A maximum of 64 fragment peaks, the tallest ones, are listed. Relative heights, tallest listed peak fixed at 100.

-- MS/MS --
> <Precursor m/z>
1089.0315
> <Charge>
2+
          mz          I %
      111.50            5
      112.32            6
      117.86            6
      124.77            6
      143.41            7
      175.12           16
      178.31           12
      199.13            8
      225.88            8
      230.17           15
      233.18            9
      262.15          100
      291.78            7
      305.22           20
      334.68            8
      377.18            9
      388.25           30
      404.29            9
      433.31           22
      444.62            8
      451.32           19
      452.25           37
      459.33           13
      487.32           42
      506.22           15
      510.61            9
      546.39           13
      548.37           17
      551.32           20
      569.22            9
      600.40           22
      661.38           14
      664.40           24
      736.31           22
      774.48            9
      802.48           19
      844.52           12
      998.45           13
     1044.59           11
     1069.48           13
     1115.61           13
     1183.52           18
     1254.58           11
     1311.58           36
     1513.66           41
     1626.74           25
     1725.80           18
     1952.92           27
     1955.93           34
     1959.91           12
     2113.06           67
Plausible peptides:
1. [+304.2071]-M[+15.9949]VIW[+15.9949]GANAYVTEEDSR - probable
Formula: C88[13C]7H146N22[15N]2O32S
Precursor mass error: +2.4 ppm
Explained intensity: 55%
Observed mass: 2176.048 Da
Annotated peaks:
y1: 175.12
y2: 262.15
y3: 377.18
y4: 506.22
y6: 736.31
y8: 998.45
y9: 1069.48
y10: 1183.52
y12: 1311.58
y13: 1513.66
y14: 1626.74
y15: 1725.80
b1: 452.25
b2: 551.32
b3: 664.40
b2-CH4SO: 487.32
b3-CH4SO: 600.40
b4-CH4SO: 802.48
b7-CH4SO: 1044.59
b8-CH4SO: 1115.61
whole tag: 305.22

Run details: The sample comes from Mus musculus. Proteomic atlas of aging across eight mouse tissues (aorta, brain, heart, kidney, liver, lung, gastrocnemius muscle, abdominal skin) from male mice aged 6, 15, 24 and 30 months, with 4 biological replicates per age. Whole-tissue lysates and, for five tissues, a low-soluble protein-enriched fraction were analysed with TMT16plex labelling, so each multiplexed run combines all ages. Sample conditions: strain: C57BL/6J; genotype: wild type; mixed in run: ages 6, 15, 24 and 30 months. enzyme=trypsin. Instrument for these spectra: Orbitrap Fusion Lumos.